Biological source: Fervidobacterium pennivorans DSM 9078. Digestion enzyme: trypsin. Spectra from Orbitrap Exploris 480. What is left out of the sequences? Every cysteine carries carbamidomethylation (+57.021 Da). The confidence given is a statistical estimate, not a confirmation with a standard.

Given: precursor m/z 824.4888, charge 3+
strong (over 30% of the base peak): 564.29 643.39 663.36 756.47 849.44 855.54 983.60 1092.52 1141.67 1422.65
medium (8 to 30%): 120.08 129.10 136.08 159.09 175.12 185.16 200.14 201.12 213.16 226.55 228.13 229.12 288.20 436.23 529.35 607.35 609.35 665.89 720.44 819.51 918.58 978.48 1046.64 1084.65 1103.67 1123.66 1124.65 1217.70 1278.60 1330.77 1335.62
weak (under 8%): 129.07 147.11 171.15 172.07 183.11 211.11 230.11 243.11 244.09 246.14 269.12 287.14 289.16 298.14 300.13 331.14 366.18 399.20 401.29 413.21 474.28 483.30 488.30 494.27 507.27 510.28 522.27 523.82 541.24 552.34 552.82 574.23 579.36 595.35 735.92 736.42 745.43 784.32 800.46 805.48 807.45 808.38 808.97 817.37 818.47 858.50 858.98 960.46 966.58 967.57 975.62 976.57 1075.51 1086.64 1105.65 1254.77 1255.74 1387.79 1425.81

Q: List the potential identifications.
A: IKDHIIVVGAGNIGTQVINQLLR (0.99)

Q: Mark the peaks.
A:
1141.67 → y(10)
756.47 → y(6)
855.54 → y(7)
643.39 → y(5)
983.60 → y(8)
918.58 → b(8)
1217.70 → b(12)
175.12 → y(1)
1084.65 → y(9)
819.51 → b(7)
609.35 → b(12)++
1124.65 → y(10)-NH3
607.35 → b(5)
1123.66 → y(10)-H2O
720.44 → b(6)
185.16 → internal IV-CO
1103.67 → b(11)
228.13 → internal NI
213.16 → internal IV
288.20 → y(2)
1046.64 → b(10)
665.89 → b(13)++
529.35 → y(4)
1330.77 → b(13)
200.14 → internal NI-CO
552.34 → b(11)++
300.13 → internal GAGN
401.29 → y(3)
1254.77 → y(11)
129.07 → internal GA
494.27 → b(4)
230.11 → internal TQ
523.82 → b(10)++
966.58 → y(8)-NH3
172.07 → internal GN
488.30 → b(9)++
366.18 → internal DHI
800.46 → b(16)-NH3++
579.36 → a(5)
269.12 → internal GTQ-H2O
243.11 → internal NQ
858.50 → b(17)++
1387.79 → b(14)
1086.64 → b(11)-NH3
287.14 → internal GTQ
818.47 → prec-H2O+++
1425.81 → y(13)
736.42 → b(15)-NH3++
735.92 → b(15)-H2O++
808.97 → b(16)++

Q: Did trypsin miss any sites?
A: Missed cleavage count: 1; located after K2.